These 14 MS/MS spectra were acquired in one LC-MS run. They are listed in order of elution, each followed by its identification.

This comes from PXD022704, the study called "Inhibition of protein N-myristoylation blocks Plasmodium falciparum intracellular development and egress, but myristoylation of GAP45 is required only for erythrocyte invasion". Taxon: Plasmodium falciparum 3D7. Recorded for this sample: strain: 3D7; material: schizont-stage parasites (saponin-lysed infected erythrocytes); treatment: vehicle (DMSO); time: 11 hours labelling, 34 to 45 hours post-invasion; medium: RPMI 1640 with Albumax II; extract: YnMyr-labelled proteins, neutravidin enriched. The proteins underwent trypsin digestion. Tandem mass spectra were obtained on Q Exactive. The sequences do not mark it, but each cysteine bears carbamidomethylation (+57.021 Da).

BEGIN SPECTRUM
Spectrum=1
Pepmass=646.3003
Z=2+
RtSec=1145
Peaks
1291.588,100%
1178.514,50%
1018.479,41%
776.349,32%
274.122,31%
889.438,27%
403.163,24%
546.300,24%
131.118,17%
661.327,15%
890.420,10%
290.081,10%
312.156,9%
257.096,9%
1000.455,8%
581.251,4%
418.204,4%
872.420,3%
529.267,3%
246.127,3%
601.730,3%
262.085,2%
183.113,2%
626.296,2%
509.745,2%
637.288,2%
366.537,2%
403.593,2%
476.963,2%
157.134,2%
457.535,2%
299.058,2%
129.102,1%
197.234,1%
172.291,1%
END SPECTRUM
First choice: LCELDDNREK (almost certain)
Mods: only the fixed ones
Formula: C51H86N16O21S
From protein: Plasmodium RESA N-terminal domain-containing protein (PF3D7_0532300, Q8I3F1)
Location: 185-194
Species: Plasmodium falciparum
Residues the ladder does not order: N7-K10
Annotation: 129.102 is y1-H2O; 246.127 is a2; 262.085 is internal CE-CO; 274.122 is b2; 290.081 is internal CE; 403.163 is b3; 509.745 is y8++; 529.267 is y4-NH3; 546.300 is y4; 581.251 is y9-NH3++; 661.327 is y5; 776.349 is y6; 872.420 is y7-NH3; 889.438 is y7; 1018.479 is y8; 1178.514 is y9; 1291.588 is precursor

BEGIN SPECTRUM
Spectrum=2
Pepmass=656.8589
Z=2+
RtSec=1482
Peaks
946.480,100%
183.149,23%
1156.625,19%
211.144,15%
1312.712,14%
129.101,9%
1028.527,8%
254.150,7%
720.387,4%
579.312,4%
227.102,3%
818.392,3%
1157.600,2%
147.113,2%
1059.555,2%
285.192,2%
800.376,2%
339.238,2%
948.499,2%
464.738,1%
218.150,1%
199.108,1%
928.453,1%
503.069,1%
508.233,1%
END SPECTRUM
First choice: GVPLPESASEAKK (highly likely)
Mods: none
Formula: C57H97N15O20
From protein: TMEM205-like domain-containing protein (PF3D7_1237700, Q8I546)
Location: 71-83
Species: Plasmodium falciparum
Residues the ladder does not order: G1-V2, P5-E6, S7-K12
Annotation: 129.101 is a2; 147.113 is y1; 183.149 is internal PL-CO; 199.108 is internal PE-CO; 211.144 is internal PL; 227.102 is internal PE; 254.150 is b3; 464.738 is y9-H2O++; 720.387 is y7; 946.480 is y9; 1059.555 is y10; 1156.625 is y11; 1312.712 is precursor

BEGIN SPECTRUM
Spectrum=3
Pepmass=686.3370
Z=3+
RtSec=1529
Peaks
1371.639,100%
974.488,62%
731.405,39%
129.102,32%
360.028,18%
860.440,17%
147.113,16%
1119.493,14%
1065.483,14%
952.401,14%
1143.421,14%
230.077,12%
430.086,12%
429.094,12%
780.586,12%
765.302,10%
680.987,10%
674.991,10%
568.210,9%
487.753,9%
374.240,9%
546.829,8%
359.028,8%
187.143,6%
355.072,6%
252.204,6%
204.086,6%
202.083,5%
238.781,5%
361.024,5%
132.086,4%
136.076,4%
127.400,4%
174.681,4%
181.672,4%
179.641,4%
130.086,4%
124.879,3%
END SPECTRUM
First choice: NDNSHITSTLNENDKNLK (highly likely)
Mods: none
Formula: C83H137N27O34
From protein: P-type Ca(2+) transporter (PF3D7_0106300, Q76NN8)
Location: 594-611
Species: Plasmodium falciparum
Residues the ladder does not order: N1-D2, N3-H5, I6-L10, N13-K15, N16-L17
Annotation: 129.102 is y1-H2O; 130.086 is y1-NH3; 147.113 is y1; 202.083 is a2; 230.077 is b2; 374.240 is y3; 487.753 is y8++; 568.210 is b5; 731.405 is y6; 860.440 is y7; 952.401 is b9-H2O; 974.488 is y8

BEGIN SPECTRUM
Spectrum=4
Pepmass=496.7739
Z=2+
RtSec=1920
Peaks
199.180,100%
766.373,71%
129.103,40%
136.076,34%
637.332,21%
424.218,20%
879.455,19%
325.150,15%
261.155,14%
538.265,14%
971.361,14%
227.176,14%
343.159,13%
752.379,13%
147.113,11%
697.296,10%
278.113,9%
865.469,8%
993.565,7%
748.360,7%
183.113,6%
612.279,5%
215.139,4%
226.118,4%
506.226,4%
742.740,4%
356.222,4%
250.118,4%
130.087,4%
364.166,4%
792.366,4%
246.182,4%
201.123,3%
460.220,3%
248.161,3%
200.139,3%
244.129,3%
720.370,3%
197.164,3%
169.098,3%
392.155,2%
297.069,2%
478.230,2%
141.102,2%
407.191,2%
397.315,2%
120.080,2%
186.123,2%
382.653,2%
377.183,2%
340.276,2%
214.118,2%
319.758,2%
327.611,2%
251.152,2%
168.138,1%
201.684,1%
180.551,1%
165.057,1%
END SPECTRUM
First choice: IIEVNYNK (almost certain)
Mods: none
Formula: C45H73N11O14
From protein: Cation transporting ATPase, putative (PF3D7_0727800, Q8IBH9)
Location: 1442-1449
Species: Plasmodium falciparum
Residues the ladder does not order: none
Annotation: 129.103 is y1-H2O; 130.087 is y1-NH3; 136.076 is imm Y; 147.113 is y1; 186.123 is internal VN-CO; 199.180 is a2; 214.118 is internal VN; 227.176 is b2; 244.129 is y2-NH3; 250.118 is internal NY-CO; 261.155 is y2; 278.113 is internal NY; 325.150 is internal EVN-H2O; 343.159 is internal EVN; 356.222 is b3; 377.183 is internal VNY; 392.155 is internal NYN; 407.191 is y3-NH3; 424.218 is y3; 506.226 is internal EVNY; 538.265 is y4; 637.332 is y5; 748.360 is y6-H2O; 766.373 is y6; 879.455 is y7

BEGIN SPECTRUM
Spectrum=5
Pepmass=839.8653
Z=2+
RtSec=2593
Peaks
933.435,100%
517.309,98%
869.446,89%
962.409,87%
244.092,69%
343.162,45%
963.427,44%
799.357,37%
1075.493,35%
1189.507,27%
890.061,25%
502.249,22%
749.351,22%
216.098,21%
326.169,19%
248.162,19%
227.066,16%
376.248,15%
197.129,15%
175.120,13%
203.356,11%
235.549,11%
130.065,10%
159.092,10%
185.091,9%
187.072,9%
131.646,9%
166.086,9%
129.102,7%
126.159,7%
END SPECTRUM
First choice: NEVM(ox)NLYSDEGYTK (highly likely)
Mods: oxidation on M4
Formula: C71H107N17O28S
From protein: Merozoite surface protein P92 (PF92, Q8ID66)
Location: 203-216
Species: Plasmodium falciparum
Residues the ladder does not order: N1-E2, M4-N5, S8-Y12, T13-K14
Annotation: 129.102 is y1-H2O; 216.098 is a2; 227.066 is b2-NH3; 244.092 is b2; 248.162 is y2; 343.162 is b3; 799.357 is y7; 962.409 is y8; 1075.493 is y9

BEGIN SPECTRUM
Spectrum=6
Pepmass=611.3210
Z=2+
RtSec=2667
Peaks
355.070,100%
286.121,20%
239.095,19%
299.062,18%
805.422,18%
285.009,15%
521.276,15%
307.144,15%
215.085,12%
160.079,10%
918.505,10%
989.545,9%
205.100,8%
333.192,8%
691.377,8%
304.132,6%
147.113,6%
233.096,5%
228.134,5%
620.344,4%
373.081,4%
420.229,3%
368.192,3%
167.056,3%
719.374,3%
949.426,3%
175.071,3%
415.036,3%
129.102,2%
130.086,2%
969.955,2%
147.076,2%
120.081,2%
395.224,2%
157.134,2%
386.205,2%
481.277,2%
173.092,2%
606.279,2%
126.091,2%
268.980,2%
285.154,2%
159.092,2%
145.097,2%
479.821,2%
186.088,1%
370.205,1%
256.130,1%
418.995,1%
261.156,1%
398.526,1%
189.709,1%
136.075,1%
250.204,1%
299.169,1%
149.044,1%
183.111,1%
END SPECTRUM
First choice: MTAINAVTICK (almost certain)
Mods: only the fixed ones
Formula: C51H92N14O16S2
From protein: P-type sodium-transporting ATPase4 (ATP4, A0A143ZZK9)
Location: 461-471
Species: Plasmodium falciparum
Residues the ladder does not order: M1-T2
Annotation: 129.102 is y1-H2O; 130.086 is y1-NH3; 147.113 is y1; 205.100 is a2; 215.085 is b2-H2O; 233.096 is b2; 285.154 is internal NAV; 286.121 is b3-H2O; 299.169 is internal AIN; 304.132 is b3; 307.144 is y2; 386.205 is internal NAVT; 420.229 is y3; 521.276 is y4; 620.344 is y5; 691.377 is y6; 805.422 is y7; 918.505 is y8; 989.545 is y9

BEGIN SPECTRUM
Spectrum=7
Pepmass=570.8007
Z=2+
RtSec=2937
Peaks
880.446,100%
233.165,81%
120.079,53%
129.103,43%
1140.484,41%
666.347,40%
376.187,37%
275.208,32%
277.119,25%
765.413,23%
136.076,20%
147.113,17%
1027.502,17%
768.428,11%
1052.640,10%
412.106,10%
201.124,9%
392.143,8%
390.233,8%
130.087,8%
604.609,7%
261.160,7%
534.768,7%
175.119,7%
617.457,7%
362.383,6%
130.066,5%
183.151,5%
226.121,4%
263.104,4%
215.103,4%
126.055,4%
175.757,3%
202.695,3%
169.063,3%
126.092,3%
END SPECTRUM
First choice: LFDVFEDKK (almost certain)
Mods: none
Formula: C54H81N11O16
From protein: Calcium-dependent protein kinase 1 (CDPK1, P62344)
Location: 131-139
Species: Plasmodium falciparum
Residues the ladder does not order: F5-E6
Annotation: 120.079 is imm F; 129.103 is y1-H2O; 130.087 is y1-NH3; 147.113 is y1; 215.103 is internal DV; 233.165 is a2; 261.160 is b2; 263.104 is internal FD; 275.208 is y2; 277.119 is internal FE; 376.187 is b3; 390.233 is y3; 392.143 is internal FED; 666.347 is y5; 765.413 is y6; 880.446 is y7; 1027.502 is y8

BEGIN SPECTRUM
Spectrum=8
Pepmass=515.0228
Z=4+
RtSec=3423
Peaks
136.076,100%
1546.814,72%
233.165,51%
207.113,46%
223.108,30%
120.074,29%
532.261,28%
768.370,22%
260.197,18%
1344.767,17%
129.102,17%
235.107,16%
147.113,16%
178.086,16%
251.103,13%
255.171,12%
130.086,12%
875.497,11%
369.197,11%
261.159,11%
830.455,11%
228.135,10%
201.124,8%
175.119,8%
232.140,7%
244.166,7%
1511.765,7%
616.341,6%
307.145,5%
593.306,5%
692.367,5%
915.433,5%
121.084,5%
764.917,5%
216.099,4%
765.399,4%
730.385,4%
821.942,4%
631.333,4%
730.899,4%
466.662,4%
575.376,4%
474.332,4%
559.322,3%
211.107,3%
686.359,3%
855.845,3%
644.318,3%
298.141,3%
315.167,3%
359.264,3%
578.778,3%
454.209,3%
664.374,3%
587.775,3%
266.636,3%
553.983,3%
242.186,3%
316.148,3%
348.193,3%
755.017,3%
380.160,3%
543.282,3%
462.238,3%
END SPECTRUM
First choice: YSFLSDLNNKYHTTIIK (almost certain)
Mods: none
Formula: C95H145N23O28
From protein: Merozoite surface protein P92 (PF92, Q8ID66)
Location: 418-434
Species: Plasmodium falciparum
Residues the ladder does not order: Y1-S2, S5-D6, N9-K10, Y11-H12, T14-I15
Annotation: 129.102 is y1-H2O; 130.086 is y1-NH3; 136.076 is imm Y; 147.113 is y1; 201.124 is internal LS; 207.113 is internal SF-CO; 223.108 is a2; 228.135 is internal LN; 233.165 is internal FL-CO; 235.107 is internal SF; 242.186 is y2-H2O; 251.103 is b2; 260.197 is y2; 261.159 is internal FL; 298.141 is internal LSD-H2O; 316.148 is internal LSD; 348.193 is internal SFL; 380.160 is b3-H2O; 474.332 is y4; 559.322 is y9++; 575.376 is y5; 616.341 is y10++; 664.374 is y11-NH3++; 686.359 is precursor+++; 764.917 is y13-H2O++; 765.399 is y13-NH3++; 821.942 is y14-NH3++; 830.455 is y14++; 875.497 is y7; 1344.767 is y11; 1546.814 is y13

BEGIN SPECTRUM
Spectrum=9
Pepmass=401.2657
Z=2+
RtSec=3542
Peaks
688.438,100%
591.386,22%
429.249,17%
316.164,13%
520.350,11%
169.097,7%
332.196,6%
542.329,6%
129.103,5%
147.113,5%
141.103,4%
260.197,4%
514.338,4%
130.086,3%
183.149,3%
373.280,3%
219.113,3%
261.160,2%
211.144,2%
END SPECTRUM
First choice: LPAFLLK (almost certain)
Mods: none
Formula: C41H68N8O8
From protein: Spermidine synthase (PF3D7_1129000, Q8II73)
Location: 310-316
Species: Plasmodium falciparum
Residues the ladder does not order: none
Annotation: 129.103 is y1-H2O; 130.086 is y1-NH3; 141.103 is internal PA-CO; 147.113 is y1; 169.097 is internal PA; 183.149 is a2; 211.144 is b2; 219.113 is internal AF; 260.197 is y2; 261.160 is internal FL; 316.164 is internal PAF; 332.196 is internal AFL; 373.280 is y3; 429.249 is b4; 514.338 is a5; 520.350 is y4; 542.329 is b5; 591.386 is y5; 688.438 is y6

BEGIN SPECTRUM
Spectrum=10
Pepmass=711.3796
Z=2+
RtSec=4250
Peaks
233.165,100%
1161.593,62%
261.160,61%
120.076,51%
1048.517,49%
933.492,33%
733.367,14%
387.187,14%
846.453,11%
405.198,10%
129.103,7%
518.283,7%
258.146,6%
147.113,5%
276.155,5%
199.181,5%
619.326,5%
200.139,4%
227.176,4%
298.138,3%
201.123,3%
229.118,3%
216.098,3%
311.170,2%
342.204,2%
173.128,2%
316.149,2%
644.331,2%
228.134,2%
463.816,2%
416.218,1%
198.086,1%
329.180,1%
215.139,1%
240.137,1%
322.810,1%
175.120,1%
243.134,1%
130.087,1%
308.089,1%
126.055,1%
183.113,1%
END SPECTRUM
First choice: FLLDSLNTIEEK (almost certain)
Mods: none
Formula: C64H104N14O22
Residues the ladder does not order: F1-L2
Annotation: 129.103 is y1-H2O; 130.087 is y1-NH3; 147.113 is y1; 173.128 is internal SL-CO; 183.113 is internal SL-H2O; 198.086 is internal NT-H2O; 199.181 is internal LL-CO; 200.139 is internal LN-CO; 201.123 is internal SL; 215.139 is internal TI; 216.098 is internal NT; 227.176 is internal LL; 228.134 is internal LN; 229.118 is internal LD; 233.165 is a2; 243.134 is internal IE; 258.146 is y2-H2O; 261.160 is b2; 276.155 is y2; 298.138 is internal LDS-H2O; 311.170 is internal LNT-H2O; 316.149 is internal LDS; 329.180 is internal LNT; 342.204 is internal LLD; 387.187 is y3-H2O; 405.198 is y3; 518.283 is y4; 619.326 is y5; 733.367 is y6; 846.453 is y7; 933.492 is y8; 1048.517 is y9; 1161.593 is y10

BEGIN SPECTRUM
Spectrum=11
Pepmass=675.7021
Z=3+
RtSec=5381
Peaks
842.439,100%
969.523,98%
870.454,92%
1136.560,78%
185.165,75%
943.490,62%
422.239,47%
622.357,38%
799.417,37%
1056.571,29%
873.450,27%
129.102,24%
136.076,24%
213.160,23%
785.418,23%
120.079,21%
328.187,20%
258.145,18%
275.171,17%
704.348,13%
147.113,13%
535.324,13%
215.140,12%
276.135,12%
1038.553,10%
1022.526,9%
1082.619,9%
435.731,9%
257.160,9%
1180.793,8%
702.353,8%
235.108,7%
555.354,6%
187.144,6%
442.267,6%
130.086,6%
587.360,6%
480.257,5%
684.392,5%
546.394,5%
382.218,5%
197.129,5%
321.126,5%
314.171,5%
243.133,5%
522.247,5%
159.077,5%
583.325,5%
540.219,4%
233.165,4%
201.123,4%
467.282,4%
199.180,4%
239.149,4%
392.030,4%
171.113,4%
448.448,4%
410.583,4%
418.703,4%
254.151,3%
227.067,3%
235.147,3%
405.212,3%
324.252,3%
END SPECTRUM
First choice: KLEALEDAVLTGYSLFQK (almost certain)
Mods: none
Formula: C93H149N21O29
From protein: Merozoite surface protein 1 (MSP1, Q8I0U8)
Location: 31-48
Species: Plasmodium falciparum
Residues the ladder does not order: K1-A4
Annotation: 120.079 is imm F; 129.102 is y1-H2O; 130.086 is y1-NH3; 136.076 is imm Y; 147.113 is y1; 159.077 is internal TG; 171.113 is internal AV; 185.165 is internal VL-CO; 187.144 is internal LT-CO; 197.129 is internal LT-H2O; 201.123 is internal SL; 213.160 is internal VL; 215.140 is internal LT; 243.133 is internal LE; 257.160 is y2-H2O; 258.145 is y2-NH3; 275.171 is y2; 276.135 is internal FQ; 314.171 is internal LEA; 405.212 is y3-NH3; 422.239 is y3; 435.731 is b8++; 442.267 is b4; 535.324 is y4; 555.354 is b5; 583.325 is b11-H2O++; 622.357 is y5; 684.392 is b6; 785.418 is y6; 799.417 is b7; 842.439 is y7; 870.454 is b8; 943.490 is y8; 969.523 is b9; 1038.553 is y9-H2O; 1056.571 is y9; 1082.619 is b10

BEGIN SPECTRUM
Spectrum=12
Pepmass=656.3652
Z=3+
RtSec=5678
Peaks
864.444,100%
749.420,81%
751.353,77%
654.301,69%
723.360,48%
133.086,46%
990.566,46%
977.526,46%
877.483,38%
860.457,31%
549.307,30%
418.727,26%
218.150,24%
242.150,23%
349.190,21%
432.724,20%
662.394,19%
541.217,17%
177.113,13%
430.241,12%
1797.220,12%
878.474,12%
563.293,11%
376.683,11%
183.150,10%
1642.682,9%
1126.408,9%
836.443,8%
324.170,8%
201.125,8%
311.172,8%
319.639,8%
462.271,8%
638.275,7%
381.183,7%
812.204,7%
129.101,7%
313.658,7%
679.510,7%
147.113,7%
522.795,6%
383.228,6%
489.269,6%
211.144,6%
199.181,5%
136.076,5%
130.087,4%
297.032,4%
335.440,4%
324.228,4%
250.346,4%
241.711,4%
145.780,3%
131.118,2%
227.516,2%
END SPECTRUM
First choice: SVHGCIPLILQSLSLMAK (almost certain)
Mods: only the fixed ones
Formula: C87H151N23O24S2
From protein: Karyopherin beta (PF3D7_0524000, Q8I3M5)
Location: 224-241
Species: Plasmodium falciparum
Residues the ladder does not order: S1-H3
Annotation: 129.101 is y1-H2O; 130.087 is y1-NH3; 147.113 is y1; 183.150 is internal IP-CO; 201.125 is y2-NH3; 211.144 is internal IP; 218.150 is y2; 242.150 is internal LQ; 324.170 is b3; 324.228 is internal IPL; 349.190 is y3; 381.183 is b4; 430.241 is y8-H2O++; 432.724 is b8++; 462.271 is y4; 489.269 is b9++; 541.217 is b5; 549.307 is y5; 654.301 is b6; 662.394 is y6; 723.360 is a7; 749.420 is y7; 751.353 is b7; 836.443 is a8; 860.457 is y8-NH3; 864.444 is b8; 877.483 is y8; 977.526 is b9; 990.566 is y9

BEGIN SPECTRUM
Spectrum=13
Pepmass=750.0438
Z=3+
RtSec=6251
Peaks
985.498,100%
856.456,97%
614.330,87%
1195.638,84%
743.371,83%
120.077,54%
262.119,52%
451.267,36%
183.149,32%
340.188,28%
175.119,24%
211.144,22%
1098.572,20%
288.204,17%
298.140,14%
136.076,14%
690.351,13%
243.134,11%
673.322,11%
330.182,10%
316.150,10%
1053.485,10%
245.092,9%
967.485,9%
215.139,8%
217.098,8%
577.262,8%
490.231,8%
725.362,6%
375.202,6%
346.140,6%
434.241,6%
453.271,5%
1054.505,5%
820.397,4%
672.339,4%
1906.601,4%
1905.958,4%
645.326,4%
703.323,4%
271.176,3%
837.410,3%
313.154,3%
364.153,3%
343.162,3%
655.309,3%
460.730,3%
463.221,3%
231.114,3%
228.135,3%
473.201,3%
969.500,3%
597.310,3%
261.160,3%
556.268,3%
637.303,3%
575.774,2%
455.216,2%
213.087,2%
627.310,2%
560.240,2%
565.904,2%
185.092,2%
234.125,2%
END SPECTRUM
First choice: FNIDSLFTDPLELEYYLR (almost certain)
Mods: none
Formula: C106H154N22O32
From protein: Merozoite surface protein 1 (MSP1, Q8I0U8)
Location: 378-395
Species: Plasmodium falciparum
Residues the ladder does not order: F1-N2, T8-D9
Annotation: 136.076 is imm Y; 175.119 is y1; 183.149 is internal PL-CO; 185.092 is internal DP-CO; 211.144 is internal PL; 213.087 is internal DP; 215.139 is internal LE-CO; 228.135 is internal NI; 234.125 is a2; 243.134 is internal LE; 245.092 is b2-NH3; 261.160 is internal LF; 262.119 is b2; 271.176 is y2-NH3; 288.204 is y2; 298.140 is internal IDS-H2O; 316.150 is internal IDS; 340.188 is internal PLE; 343.162 is internal NID; 346.140 is internal FTD-H2O; 364.153 is internal FTD; 375.202 is b3; 434.241 is y3-NH3; 451.267 is y3; 453.271 is internal PLEL; 455.216 is internal DPLE; 463.221 is internal DSLF; 473.201 is b4-NH3; 490.231 is b4; 560.240 is b5-NH3; 577.262 is b5; 597.310 is y4-NH3; 614.330 is y4; 672.339 is b6-H2O; 673.322 is b6-NH3; 690.351 is b6; 725.362 is y5-H2O; 743.371 is y5; 820.397 is b7-NH3; 837.410 is b7; 856.456 is y6; 967.485 is y7-H2O; 985.498 is y7; 1053.485 is b9; 1098.572 is y8; 1195.638 is y9

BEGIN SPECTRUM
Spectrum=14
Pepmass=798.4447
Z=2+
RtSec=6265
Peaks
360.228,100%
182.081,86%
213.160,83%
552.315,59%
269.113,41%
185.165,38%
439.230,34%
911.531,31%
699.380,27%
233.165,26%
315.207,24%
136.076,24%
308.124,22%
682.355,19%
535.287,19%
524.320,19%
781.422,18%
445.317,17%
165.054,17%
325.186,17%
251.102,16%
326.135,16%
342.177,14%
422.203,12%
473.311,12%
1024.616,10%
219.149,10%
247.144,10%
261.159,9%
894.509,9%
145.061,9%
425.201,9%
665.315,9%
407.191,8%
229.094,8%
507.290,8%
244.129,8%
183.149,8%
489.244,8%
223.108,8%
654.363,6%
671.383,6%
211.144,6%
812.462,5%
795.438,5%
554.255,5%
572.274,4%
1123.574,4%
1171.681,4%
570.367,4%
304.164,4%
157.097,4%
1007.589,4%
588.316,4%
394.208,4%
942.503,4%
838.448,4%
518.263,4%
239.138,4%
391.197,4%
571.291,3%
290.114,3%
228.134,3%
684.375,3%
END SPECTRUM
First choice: LVFIPINNIFVGSY (almost certain)
Mods: none
Formula: C79H118N16O19
From protein: Secretory complex protein 61 gamma subunit (PF3D7_0210000, O96183)
Location: 68-81
Species: Plasmodium falciparum
Residues the ladder does not order: L1-V2, I6-N8
Annotation: 136.076 is imm Y; 145.061 is internal GS; 157.097 is internal VG; 182.081 is y1; 183.149 is internal IP-CO; 185.165 is a2; 211.144 is internal IP; 213.160 is b2; 219.149 is internal VF-CO; 228.134 is internal IN; 229.094 is internal NN; 233.165 is internal FI-CO; 244.129 is internal VGS; 247.144 is internal VF; 251.102 is y2-H2O; 261.159 is internal FI; 269.113 is y2; 304.164 is internal FVG; 308.124 is y3-H2O; 325.186 is internal PIN; 326.135 is y3; 342.177 is internal INN; 360.228 is b3; 391.197 is internal FVGS; 407.191 is y4-H2O; 425.201 is y4; 439.230 is internal PINN; 445.317 is a4; 473.311 is b4; 489.244 is internal NNIF; 552.315 is internal PINNI; 554.255 is y5-H2O; 570.367 is b5; 572.274 is y5; 699.380 is internal PINNIF; 894.509 is b8-NH3; 911.531 is b8; 1007.589 is b9-NH3; 1024.616 is b9; 1123.574 is y10; 1171.681 is b10